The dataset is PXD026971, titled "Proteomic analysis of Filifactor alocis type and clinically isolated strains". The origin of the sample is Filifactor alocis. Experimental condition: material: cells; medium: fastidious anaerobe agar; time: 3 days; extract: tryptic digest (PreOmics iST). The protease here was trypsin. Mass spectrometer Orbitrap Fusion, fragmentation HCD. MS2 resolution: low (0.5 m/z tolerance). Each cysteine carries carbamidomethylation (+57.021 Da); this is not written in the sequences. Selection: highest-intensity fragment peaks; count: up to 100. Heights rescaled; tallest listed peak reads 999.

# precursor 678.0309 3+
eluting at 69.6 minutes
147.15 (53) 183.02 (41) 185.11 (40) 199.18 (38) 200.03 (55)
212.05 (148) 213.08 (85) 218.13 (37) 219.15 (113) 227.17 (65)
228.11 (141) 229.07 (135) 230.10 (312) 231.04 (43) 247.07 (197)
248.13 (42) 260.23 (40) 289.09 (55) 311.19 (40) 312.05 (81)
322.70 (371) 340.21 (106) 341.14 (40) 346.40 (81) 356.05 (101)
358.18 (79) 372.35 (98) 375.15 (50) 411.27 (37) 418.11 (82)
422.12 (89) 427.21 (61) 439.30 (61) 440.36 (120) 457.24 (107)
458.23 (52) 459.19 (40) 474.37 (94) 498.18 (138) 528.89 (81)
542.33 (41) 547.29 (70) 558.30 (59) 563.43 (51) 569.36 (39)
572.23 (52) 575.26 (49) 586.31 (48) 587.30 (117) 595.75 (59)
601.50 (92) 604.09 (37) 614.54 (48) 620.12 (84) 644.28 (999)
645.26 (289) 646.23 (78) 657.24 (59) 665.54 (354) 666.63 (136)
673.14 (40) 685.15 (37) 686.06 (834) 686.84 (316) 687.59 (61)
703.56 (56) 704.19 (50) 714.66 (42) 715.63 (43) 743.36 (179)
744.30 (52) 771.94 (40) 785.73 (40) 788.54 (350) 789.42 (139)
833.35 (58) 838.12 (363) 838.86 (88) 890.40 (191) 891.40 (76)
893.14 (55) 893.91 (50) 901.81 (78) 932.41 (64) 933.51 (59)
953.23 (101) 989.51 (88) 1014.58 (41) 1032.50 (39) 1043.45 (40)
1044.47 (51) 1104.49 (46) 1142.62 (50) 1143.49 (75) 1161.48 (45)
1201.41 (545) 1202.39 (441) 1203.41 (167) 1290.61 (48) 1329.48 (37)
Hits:
1. GATQVFVKPDVFVPEEAAK (99%)
PTMs: none | Error: +1.6 ppm | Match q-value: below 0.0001 | Source protein: Copper amine oxidase domain protein (HMPREF0389_01546, D6GTV7) | Residues: 226-244 | Species: Filifactor alocis | Order not fixed by the main ion series: G1-T3, F6-V7
Annotated peaks:
147.15 y1
212.05 b3-H2O
218.13 y2
230.10 b3
289.09 y3
322.70 y6(2+)
340.21 b4-H2O
358.18 b4
372.35 y7(2+)
418.11 y4
457.24 b5
547.29 y5
586.31 b6-H2O
587.30 b6-NH3
601.50 y11(2+)
644.28 y6
665.54 y12(2+)
686.06 b13-H2O(2+)
743.36 y7
744.30 y7 isotope
788.54 y14(2+)
838.12 y15(2+)
890.40 y8
891.40 y8 isotope
989.51 y9
1043.45 b10
1104.49 y10
1142.62 b11
1201.41 y11
1202.39 y11 isotope